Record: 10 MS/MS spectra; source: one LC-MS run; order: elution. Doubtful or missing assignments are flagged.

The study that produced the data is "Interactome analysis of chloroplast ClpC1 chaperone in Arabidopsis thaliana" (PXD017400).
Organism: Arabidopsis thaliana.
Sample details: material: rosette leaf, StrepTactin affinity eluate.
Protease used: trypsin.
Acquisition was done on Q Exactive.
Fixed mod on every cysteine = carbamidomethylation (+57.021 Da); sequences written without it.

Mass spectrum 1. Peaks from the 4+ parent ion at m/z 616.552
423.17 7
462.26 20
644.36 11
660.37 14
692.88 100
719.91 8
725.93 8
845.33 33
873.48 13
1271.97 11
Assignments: b8(2+) = 423.17, y13(3+) = 462.26, y12(2+) = 644.36, y6 = 660.37, y13(2+) = 692.88, b8 = 845.33, y8 = 873.48
Best hit: DQKGGDEDYAPGTQKNVSGEVIR (prob. 60%) or other (prob. 40%)

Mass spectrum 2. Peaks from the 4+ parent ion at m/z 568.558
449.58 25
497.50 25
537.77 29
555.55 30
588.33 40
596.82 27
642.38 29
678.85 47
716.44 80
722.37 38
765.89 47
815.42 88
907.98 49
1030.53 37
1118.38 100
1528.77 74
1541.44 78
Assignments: y6 = 588.33, b12-H2O(2+) = 596.82, b6 = 642.38, y13(2+) = 678.85, y7 = 716.44, y14(2+) = 722.37, y15(2+) = 765.89, y16(2+) = 815.42
Best hit: TKDIALVSSHSAVMDKSTVGPK (prob. 90%)
Chemical formula: C97H167N27O33S; Intensity explained: 47%; Bonds covered: 6 of 21; Order taken from the database: T1-L6, H10-D15, S17-K22

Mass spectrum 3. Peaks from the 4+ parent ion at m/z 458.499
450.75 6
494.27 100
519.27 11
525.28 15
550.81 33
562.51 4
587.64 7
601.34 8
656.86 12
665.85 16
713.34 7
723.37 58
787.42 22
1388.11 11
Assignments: y7(2+) = 450.75, y8(2+) = 494.27, y13(3+) = 525.28, y9(2+) = 550.81, y10(2+) = 601.34, b7-H2O = 713.34, y12(2+) = 723.37, y13(2+) = 787.42
Best hit: ASVKDETLSQRIEQAR (prob. 90%)
Chemical formula: C75H131N25O28; Intensity explained: 80%; Bonds covered: 6 of 15; Protein match: Protein CHLORORESPIRATORY REDUCTION 41, chloroplastic (CRR41, Q9C685); Order taken from the database: A1-V3, D5-E6, Q10-R16

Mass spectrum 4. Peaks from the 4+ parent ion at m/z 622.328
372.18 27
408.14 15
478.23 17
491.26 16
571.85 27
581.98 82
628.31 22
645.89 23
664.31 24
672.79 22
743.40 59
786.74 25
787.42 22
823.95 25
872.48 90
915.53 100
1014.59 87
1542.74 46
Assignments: b6(2+) = 372.18, b8(2+) = 478.23, b4 = 491.26, y10(2+) = 571.85, y15(3+) = 581.98, b5 = 628.31, y20(3+) = 786.74, y14(2+) = 823.95, y15(2+) = 872.48, y8 = 915.53, y9 = 1014.59
Best hit: KYQAHDPDNQFKVGDVVRLEK (prob. 90%)
Chemical formula: C110H172N32O34; Intensity explained: 71%; Bonds covered: 9 of 20; Order taken from the database: Y2-A4, N9-F11, G14-K21

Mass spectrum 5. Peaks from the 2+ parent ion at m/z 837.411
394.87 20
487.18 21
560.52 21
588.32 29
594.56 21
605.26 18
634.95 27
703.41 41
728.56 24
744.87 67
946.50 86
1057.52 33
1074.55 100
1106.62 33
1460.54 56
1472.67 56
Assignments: b5 = 487.18, y6 = 703.41, y13(2+) = 744.87, y8 = 946.50, y9-NH3 = 1057.52, y9 = 1074.55
Best hit: GQADDIQNEAKELSR (prob. 90%)
Chemical formula: C67H112N22O28; Intensity explained: 53%; Bonds covered: 5 of 14; Order taken from the database: G1-Q2, A3-D5, N8-E9, A10-R15

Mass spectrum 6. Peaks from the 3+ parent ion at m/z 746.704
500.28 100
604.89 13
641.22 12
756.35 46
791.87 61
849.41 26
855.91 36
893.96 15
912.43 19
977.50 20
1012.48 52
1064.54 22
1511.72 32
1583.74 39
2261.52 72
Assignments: y4 = 500.28, y14(2+) = 756.35, y15(2+) = 791.87, y7 = 849.41, y16(2+) = 855.91, y17(2+) = 912.43, y8 = 977.50, y19(2+) = 1012.48, y9 = 1064.54, y14 = 1511.72
Best hit: ITAELQAASSSDSKSFDPVER (prob. 90%)
Chemical formula: C94H152N26O37; Intensity explained: 73%; Bonds covered: 9 of 20; Order taken from the database: I1-T2, A3-E4, A8-D12, S15-D17, P18-R21

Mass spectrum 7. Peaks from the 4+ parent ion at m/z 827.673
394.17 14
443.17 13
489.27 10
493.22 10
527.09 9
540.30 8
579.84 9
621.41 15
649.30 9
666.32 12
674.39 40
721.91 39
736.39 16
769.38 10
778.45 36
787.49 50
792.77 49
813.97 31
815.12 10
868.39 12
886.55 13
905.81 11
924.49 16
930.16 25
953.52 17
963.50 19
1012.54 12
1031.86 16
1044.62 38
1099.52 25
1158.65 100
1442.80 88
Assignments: y4 = 489.27, y11(2+) = 579.84, y6 = 674.39, y14(2+) = 721.91, y15(2+) = 778.45, y7 = 787.49, y16(2+) = 813.97, b16-NH3(2+) = 868.39, y8 = 886.55, y10 = 1044.62, y11 = 1158.65, y14 = 1442.80
Best hit: GCGFVQFANRQSAEEAIGNLNGTVIGKNTVR (prob. 90%)
Chemical formula: C140H227N45O46S; Intensity explained: 60%; Bonds covered: 9 of 30; Order taken from the database: G1-E15, G18-L20, G22-T23, G26-K27, N28-R31

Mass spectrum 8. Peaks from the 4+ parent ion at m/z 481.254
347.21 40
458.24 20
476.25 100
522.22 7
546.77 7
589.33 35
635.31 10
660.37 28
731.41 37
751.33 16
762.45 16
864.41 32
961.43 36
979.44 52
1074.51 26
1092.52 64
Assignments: y4-H2O = 458.24, y4 = 476.25, b10(2+) = 546.77, y5 = 589.33, y6 = 660.37, y7 = 731.41, b8 = 864.41, b9-H2O = 961.43, b9 = 979.44, b10-H2O = 1074.51, b10 = 1092.52
Best hit: EVTGAKYDDLVAAIETAR (prob. 90%)
Chemical formula: C83H136N22O30; Intensity explained: 83%; Bonds covered: 7 of 17; Order taken from the database: E1-D8, E15-R18

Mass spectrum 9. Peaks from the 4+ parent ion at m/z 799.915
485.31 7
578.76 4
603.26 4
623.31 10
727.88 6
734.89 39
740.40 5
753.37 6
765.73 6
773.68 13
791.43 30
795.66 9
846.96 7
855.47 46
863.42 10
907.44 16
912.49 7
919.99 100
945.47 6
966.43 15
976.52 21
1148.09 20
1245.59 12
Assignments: b11(2+) = 623.31, y12(2+) = 734.89, y19(3+) = 765.73, y13(2+) = 791.43, p-NH3(4+) = 795.66, y14-NH3(2+) = 846.96, y14(2+) = 855.47, y15(2+) = 919.99, y16(2+) = 976.52, y19(2+) = 1148.09, b11 = 1245.59
Best hit: SKELTTEIDNNIEQISSYKSEITELRR (prob. 60%) or other (prob. 40%)

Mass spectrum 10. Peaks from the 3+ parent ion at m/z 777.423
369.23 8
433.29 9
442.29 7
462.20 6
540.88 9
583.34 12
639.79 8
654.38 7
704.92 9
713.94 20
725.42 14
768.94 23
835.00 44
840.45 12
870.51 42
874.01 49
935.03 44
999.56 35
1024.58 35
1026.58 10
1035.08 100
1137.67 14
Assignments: y7(2+) = 433.29, b4 = 462.20, y12-H2O(2+) = 704.92, y12(2+) = 713.94, y14(2+) = 835.00, y15(2+) = 870.51, y16(2+) = 935.03, y17(2+) = 999.56, y18-NH3(2+) = 1026.58, y18(2+) = 1035.08
Best hit: FNAEEAIEYGLIDKIVRPPR (prob. 90%)
Chemical formula: C106H168N28O31; Intensity explained: 62%; Bonds covered: 7 of 19; Order taken from the database: F1-N2, I7-E8, Y9-D13, K14-R20